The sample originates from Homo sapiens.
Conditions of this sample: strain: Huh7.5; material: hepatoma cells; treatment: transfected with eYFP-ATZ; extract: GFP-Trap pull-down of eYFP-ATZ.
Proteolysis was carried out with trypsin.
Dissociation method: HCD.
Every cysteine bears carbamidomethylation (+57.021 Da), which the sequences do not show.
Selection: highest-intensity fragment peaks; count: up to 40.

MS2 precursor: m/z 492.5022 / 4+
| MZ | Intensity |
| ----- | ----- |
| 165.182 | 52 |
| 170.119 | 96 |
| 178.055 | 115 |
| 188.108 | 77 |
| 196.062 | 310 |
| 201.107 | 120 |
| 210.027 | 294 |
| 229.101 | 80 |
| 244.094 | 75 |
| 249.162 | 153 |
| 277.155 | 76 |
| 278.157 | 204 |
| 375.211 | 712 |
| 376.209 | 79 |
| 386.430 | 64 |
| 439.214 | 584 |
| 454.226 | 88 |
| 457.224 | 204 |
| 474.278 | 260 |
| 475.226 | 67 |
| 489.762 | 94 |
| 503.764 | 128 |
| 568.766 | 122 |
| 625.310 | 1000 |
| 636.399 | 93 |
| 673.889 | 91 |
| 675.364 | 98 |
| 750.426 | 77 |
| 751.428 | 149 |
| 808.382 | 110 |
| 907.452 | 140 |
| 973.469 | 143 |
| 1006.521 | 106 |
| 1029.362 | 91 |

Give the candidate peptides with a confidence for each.
LYEQHHVVQDMLVPMK
Confidence: firm

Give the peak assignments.
y3++ = 188.108 | int. PM-CO = 201.107 | int. PM = 229.101 | int. QD = 244.094 | a2 = 249.162 | b2 = 277.155 | y2 = 278.157 | y3 = 375.211 | b7++ = 454.226 | y4 = 474.278 | b8++ = 503.764 | b10++ = 625.310 | b6 = 808.382 | b7 = 907.452 | b8 = 1006.521

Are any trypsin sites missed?
Zero.